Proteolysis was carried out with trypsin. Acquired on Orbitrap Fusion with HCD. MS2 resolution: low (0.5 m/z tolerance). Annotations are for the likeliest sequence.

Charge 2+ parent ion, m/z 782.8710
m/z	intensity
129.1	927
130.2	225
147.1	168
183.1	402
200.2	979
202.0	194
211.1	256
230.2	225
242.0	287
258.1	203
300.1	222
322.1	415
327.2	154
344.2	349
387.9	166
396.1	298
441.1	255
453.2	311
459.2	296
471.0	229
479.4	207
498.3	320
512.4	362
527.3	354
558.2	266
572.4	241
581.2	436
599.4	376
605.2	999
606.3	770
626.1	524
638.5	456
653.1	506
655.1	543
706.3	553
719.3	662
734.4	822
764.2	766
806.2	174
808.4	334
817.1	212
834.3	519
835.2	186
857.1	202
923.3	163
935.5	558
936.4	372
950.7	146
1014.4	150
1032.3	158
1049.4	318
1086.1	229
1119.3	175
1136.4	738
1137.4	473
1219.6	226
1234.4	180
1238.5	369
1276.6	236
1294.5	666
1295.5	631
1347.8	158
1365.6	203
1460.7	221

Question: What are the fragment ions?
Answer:
129.1 → b2
200.2 → b3
300.1 → a5
322.1 → y2
459.2 → y8-18^2+
498.3 → b7-18
605.2 → y5
706.3 → y6
719.3 → y14^2+
834.3 → y7
835.2 → y7 isotope
935.5 → y8
936.4 → y8 isotope
1032.3 → y9-17
1049.4 → y9
1136.4 → y10
1137.4 → y10 isotope
1276.6 → y12-18
1294.5 → y12
1295.5 → y12 isotope
1365.6 → y13

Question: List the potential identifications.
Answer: GAAAGTSNTQTPGEFR 0.99

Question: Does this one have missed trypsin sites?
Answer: No.